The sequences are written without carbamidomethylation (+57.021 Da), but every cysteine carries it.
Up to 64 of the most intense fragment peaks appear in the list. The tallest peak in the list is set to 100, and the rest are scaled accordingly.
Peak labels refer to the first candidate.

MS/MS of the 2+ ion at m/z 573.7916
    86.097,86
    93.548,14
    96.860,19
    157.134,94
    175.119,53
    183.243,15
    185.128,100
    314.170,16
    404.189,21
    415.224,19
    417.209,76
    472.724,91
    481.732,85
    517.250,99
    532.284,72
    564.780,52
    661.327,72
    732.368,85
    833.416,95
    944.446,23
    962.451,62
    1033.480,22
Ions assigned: 86.097 (immonium L/I), 157.134 (a2), 175.119 (y1), 185.128 (b2), 314.170 (b3), 404.189 (y3), 415.224 (b4), 417.209 (y7^2+), 472.724 (y8-H2O^2+), 481.732 (y8^2+), 517.250 (y9^2+), 532.284 (y4), 564.780 (prec-H2O^2+), 661.327 (y5), 732.368 (y6), 833.416 (y7), 944.446 (y8-H2O), 962.451 (y8)
Putative IDs:
#1 LAETAEKNDR (confidence 99%)
Formula: C46H79N15O19
Precursor mass error: +0.9 ppm
Share of listed intensity explained: 95%
Cleavages seen: 8 of 9
Organism: Pseudomonas aeruginosa
Precursor neutral mass: 1145.569 Da
Order not fixed by the main ion series: N8-D9

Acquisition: The sample originates from Pseudomonas aeruginosa PAO1. Sample conditions: strain: PAO1; material: cell lysate; medium: iron-starvation medium. The digesting enzyme was trypsin. Measured on Q Exactive.